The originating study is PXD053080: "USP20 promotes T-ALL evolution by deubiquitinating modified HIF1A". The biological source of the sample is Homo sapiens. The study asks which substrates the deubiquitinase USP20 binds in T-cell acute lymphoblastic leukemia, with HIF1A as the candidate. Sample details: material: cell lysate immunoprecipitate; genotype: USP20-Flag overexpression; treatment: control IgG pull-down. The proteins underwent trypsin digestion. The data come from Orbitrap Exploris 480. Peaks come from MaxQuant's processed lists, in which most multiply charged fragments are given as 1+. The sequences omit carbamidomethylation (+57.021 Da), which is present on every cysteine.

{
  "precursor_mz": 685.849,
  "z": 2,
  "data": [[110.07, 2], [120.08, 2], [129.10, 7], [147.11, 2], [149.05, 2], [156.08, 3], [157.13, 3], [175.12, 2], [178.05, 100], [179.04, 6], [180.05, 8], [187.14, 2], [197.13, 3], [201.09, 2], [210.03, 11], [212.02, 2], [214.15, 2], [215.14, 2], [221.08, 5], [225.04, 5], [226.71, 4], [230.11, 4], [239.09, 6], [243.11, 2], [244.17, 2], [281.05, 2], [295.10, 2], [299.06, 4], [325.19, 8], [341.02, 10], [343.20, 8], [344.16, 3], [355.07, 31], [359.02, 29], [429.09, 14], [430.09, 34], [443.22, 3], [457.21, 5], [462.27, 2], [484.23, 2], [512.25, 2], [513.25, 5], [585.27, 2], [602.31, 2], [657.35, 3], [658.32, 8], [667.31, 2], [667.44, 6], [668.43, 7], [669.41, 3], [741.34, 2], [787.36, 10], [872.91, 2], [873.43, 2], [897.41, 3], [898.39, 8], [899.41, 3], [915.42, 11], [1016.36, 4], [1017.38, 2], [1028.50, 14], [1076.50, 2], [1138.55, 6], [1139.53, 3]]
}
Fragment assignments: 156.08 = y1 | 243.11 = y2 | 344.16 = y3 | 443.22 = y4 | 658.32 = y6 | 787.36 = y7 | 915.42 = y8 | 1028.50 = y9 | 215.14 = b2 | 343.20 = b3 | 897.41 = y8-H2O | 898.39 = y8-NH3 | 1138.55 = y10-H2O | 1139.53 = y10-NH3 | 197.13 = b2-H2O | 325.19 = b3-H2O | 187.14 = a2 | 110.07 = imm(H)
Putative peptide: LTQIQESQVTSH [0.99]
Modified residues: none
Calculated mass: 1369.6838 Da
Bonds covered: 9 of 11
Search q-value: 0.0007
Taxon: Homo sapiens
Precursor neutral mass: 1369.683 Da
Specificity: one end was not made by the enzyme
Stretches of unproven order: L1-T2, S7-Q8